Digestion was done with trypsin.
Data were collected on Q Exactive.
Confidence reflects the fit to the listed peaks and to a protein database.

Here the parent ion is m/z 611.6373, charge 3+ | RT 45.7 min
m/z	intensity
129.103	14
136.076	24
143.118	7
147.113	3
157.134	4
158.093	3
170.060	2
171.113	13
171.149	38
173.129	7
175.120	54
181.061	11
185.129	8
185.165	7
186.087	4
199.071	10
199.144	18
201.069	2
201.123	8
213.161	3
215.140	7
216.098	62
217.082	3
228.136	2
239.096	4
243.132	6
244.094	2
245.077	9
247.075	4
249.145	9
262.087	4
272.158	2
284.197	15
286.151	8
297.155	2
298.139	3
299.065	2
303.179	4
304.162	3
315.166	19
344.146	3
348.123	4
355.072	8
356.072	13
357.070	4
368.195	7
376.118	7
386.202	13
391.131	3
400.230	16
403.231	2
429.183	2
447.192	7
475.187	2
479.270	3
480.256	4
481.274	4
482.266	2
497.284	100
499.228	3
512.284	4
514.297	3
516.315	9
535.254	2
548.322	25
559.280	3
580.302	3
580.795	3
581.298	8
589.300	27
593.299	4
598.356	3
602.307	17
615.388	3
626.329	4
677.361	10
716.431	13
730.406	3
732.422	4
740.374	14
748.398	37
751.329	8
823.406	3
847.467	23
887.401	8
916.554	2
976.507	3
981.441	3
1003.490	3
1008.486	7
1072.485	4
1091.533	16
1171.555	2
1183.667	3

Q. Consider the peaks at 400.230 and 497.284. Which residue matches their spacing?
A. gap=97.054; residue=proline (P); residue mass=97.053

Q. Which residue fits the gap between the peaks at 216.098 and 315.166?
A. A difference of 99.068 is observed; it matches valine (V), residue mass 99.068.

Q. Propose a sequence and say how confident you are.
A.
1. SQVALVYGQM[Oxidation]NEPPGAR (firm)

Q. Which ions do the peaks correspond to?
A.
136.076	imm(Y)
143.118	internal-VA-CO
157.134	internal-AL-CO
158.093	y1-NH3
171.113	internal-VA
175.120	y1
185.129	internal-AL
185.165	internal-LV-CO
186.087	internal-GQ
199.071	b2-NH3
213.161	internal-LV
216.098	b2
228.136	internal-QV
244.094	internal-NE
249.145	y5++
262.087	internal-M[Oxidation]N
284.197	internal-VAL
286.151	y3-NH3
297.155	b3-H2O
298.139	b3-NH3
303.179	y3
315.166	b3
368.195	b4-H2O
386.202	b4
391.131	internal-M[Oxidation]NE
400.230	y4
480.256	y5-NH3
481.274	b5-H2O
482.266	b5-NH3
497.284	y5
499.228	y9-H2O++
598.356	b6
626.329	y6
740.374	y7
823.406	y8-CH4SO
887.401	y8
1008.486	y10-CH4SO
1072.485	y10
1171.555	y11-CH4SO